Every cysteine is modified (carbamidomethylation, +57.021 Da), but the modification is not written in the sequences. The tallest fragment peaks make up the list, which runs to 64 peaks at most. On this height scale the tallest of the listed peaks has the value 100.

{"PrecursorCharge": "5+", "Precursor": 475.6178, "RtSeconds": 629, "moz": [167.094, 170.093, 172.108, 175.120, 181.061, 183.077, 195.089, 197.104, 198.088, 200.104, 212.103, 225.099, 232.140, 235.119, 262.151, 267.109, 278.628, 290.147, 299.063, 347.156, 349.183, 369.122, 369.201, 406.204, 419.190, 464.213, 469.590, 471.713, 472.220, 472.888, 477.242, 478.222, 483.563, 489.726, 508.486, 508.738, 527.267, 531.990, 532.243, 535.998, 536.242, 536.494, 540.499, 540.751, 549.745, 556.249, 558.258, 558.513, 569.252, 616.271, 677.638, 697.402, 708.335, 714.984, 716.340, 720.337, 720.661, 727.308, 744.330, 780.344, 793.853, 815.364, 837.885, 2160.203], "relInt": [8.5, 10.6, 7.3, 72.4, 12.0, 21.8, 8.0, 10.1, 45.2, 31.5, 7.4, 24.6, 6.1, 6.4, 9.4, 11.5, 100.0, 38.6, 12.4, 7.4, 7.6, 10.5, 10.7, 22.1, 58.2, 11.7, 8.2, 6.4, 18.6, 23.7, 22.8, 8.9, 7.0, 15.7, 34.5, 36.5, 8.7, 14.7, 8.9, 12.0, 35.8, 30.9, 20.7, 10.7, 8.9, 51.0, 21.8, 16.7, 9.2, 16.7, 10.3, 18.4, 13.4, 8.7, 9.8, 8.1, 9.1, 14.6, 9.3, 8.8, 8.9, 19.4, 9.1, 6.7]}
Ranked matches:
1. GSAQEQSRDGSRHPTSHHEDR (firm)
Theoretical neutral mass: 2373.0555 Da
Mass error: -1.2 ppm
Backbone bonds with an ion: 12 of 20
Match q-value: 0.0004
Species: Homo sapiens
Stretches of unproven order: S2-A3, E5-D9, G10-R12, P14-T15
Interpreted peaks: 172.11 -> AQ-CO internal | 175.12 -> y1 | 197.10 -> SH-CO internal | 198.09 -> b3-H2O | 200.10 -> AQ internal | 225.10 -> SH internal | 235.12 -> HP internal | 267.11 -> HE internal | 278.63 -> y4^2+ | 290.15 -> y2 | 347.16 -> y5^2+ | 419.19 -> y3 | 464.21 -> y20^5+ | 472.22 -> p-NH3^5+ | 489.73 -> y8^2+ | 532.24 -> b15^3+ | 549.75 -> y9-NH3^2+ | 556.25 -> y4 | 558.26 -> y9^2+ | 677.64 -> y17^3+ | 708.34 -> y12^2+ | 720.34 -> y18^3+ | 780.34 -> y6

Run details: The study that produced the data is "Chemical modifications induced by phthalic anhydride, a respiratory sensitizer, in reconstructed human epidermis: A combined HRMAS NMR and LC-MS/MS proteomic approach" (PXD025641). The biological source of the sample is Homo sapiens. The sample: material: reconstructed human epidermis; treatment: phthalic anhydride (13C). Enzymatic digestion was performed using trypsin. What were the spectra measured on? Q Exactive HF.